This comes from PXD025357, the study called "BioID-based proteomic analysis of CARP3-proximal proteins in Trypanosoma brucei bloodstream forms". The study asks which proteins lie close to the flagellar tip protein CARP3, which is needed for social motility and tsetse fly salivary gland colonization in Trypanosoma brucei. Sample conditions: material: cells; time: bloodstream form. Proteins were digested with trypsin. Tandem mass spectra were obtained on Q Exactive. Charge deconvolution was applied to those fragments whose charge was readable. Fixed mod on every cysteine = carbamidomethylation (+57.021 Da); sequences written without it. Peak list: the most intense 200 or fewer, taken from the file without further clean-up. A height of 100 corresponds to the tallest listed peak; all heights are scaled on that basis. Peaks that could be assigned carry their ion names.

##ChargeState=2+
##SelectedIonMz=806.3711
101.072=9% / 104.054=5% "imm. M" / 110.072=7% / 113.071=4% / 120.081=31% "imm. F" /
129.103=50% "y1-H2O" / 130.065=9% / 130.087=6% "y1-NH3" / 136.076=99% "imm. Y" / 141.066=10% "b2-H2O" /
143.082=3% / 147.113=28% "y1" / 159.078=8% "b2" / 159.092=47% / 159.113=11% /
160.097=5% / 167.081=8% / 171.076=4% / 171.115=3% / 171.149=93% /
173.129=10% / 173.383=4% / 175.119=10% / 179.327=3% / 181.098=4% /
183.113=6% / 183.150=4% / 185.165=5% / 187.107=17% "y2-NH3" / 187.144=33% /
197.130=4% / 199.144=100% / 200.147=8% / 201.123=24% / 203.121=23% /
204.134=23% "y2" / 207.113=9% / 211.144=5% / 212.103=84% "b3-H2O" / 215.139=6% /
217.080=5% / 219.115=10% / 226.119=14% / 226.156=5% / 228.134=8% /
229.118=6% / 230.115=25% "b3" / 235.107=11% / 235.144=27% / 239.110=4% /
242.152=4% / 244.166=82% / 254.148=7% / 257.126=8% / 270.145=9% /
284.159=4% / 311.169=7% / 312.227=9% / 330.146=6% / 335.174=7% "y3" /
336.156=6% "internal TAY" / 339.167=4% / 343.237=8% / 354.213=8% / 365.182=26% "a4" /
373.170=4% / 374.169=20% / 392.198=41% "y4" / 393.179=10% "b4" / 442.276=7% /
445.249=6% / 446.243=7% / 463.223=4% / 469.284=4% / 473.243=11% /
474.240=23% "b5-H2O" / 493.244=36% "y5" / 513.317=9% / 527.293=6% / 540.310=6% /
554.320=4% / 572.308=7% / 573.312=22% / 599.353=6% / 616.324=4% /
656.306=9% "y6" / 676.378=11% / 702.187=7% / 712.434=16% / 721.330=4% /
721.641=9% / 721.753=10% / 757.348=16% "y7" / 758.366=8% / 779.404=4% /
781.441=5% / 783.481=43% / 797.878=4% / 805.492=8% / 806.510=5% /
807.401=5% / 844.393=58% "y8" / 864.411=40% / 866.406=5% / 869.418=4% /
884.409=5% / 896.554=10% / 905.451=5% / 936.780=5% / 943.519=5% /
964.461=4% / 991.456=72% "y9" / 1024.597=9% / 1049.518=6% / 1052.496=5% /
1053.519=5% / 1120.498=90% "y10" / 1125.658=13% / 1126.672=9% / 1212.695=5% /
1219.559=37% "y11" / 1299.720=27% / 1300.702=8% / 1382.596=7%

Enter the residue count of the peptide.
Its length is 15 residues.

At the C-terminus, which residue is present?
Lysine [K].

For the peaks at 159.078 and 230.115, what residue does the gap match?
The gap is 71.037, which matches alanine (A), residue mass 71.037.

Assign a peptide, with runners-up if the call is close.
GTAYVEFSTYTGMGK
Confidence in the match: 99%

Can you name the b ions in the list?
b2, b3 and b4.

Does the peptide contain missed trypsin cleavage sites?
No missed cleavages.